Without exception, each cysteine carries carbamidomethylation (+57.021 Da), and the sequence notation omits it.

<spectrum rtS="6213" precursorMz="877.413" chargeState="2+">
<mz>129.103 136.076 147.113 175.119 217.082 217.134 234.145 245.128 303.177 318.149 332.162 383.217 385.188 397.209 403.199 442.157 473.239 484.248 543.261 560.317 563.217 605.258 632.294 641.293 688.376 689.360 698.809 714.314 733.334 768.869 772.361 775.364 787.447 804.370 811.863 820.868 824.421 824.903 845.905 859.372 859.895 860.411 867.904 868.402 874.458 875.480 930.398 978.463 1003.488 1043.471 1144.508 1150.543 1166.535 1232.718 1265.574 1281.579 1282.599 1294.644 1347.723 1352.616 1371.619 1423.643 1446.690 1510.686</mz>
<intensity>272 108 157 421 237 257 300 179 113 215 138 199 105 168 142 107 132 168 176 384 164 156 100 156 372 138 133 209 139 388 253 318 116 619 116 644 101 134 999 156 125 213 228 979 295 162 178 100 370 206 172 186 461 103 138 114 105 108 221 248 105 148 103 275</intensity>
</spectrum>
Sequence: IPFDHTLTDSEDAHR [0.99]
Modifications: none
Formula: C75H112N22O27
Monoisotopic mass: 1752.8067 Da
Matched intensity: 27%
Bond coverage: 9 of 14
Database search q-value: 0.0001
Measured neutral mass: 1752.811 Da
Residues the ladder does not order: P2-F3, T8-D9, S10-D12, A13-H14
Matched peaks: y1 = 175.119, y3 = 383.217, b4 = 473.239, y11-18(2+) = 632.294, y11(2+) = 641.293, y12(2+) = 698.809, y6 = 714.314, y14-18(2+) = 811.863, y14(2+) = 820.868, b7 = 824.421, precursor-18(2+) = 868.402, y8 = 930.398, y9 = 1043.471, y10 = 1144.508, y11 = 1281.579, b12 = 1371.619
Likely interfering peptide: FPSASDM(ox)ESVQGSIQR (2+), giving b2 = 245.128, y2 = 303.177, b3 = 332.162, b4 = 403.199, y5 = 560.317, b6 = 605.258, y6 = 688.376, y10 = 1150.543, y11 = 1265.574, y12 = 1352.616, y13 = 1423.643, y14 = 1510.686

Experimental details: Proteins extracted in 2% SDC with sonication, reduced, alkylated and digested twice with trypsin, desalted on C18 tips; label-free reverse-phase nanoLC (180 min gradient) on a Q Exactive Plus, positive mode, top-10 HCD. Conditions of this sample: organism: Synechococcus; treatment: cyanophage infection. Protease used: trypsin. The fragments were produced by HCD.